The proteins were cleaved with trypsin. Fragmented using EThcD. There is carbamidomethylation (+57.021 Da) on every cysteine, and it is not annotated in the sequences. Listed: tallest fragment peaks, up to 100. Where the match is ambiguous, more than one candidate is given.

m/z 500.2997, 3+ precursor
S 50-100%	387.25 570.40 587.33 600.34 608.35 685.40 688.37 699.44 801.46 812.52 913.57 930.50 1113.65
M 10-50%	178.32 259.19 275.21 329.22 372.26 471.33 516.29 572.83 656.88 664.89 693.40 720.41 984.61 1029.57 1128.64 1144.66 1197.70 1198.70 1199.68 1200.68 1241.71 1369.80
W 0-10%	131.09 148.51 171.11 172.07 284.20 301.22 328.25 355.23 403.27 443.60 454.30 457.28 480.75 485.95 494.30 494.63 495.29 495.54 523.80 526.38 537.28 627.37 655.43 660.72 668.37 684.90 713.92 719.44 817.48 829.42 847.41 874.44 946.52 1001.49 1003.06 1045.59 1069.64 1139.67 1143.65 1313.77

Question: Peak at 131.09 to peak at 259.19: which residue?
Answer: It works out to 128.10, which fits lysine (K) (residue mass 128.09).

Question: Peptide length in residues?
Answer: It contains 14 residues.

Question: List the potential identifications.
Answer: LGIAVVELTAEQKK 99%

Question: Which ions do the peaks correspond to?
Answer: 275.21 y2 +KK, 403.27 y3 +Q, 817.48 y7, 946.52 y8 +E, 1045.59 y9 +V, 1144.66 y10 +V, 572.83 y10^2+, 608.35 y11^2+ +A, 664.89 y12^2+ +I, 443.60 y12^3+, 693.40 y13^2+ +G, 131.09 z1 +K, 259.19 z2 +K, 387.25 z3 +Q, 516.29 z4 +E, 587.33 z5 +A, 688.37 z6 +T, 801.46 z7 +L, 930.50 z8 +E, 1029.57 z9 +V, 1128.64 z10 +V, 1199.68 z11 +A, 600.34 z11^2+, 656.88 z12^2+ +I, 171.11 b2 +LG, 284.20 b3 +I, 355.23 b4 +A, 454.30 b5 +V, 301.22 c3 +LGI, 372.26 c4 +A, 471.33 c5 +V, 570.40 c6 +V, 699.44 c7 +E, 812.52 c8 +L, 913.57 c9 +T, 984.61 c10 +A, 1113.65 c11 +E, 1241.71 c12 +Q, 1369.80 c13 +K, 685.40 c13^2+, 1200.68 z11+H, 1313.77 z12+H, 494.30 p-H2O^3+, 494.63 p-H2O^3+ isotope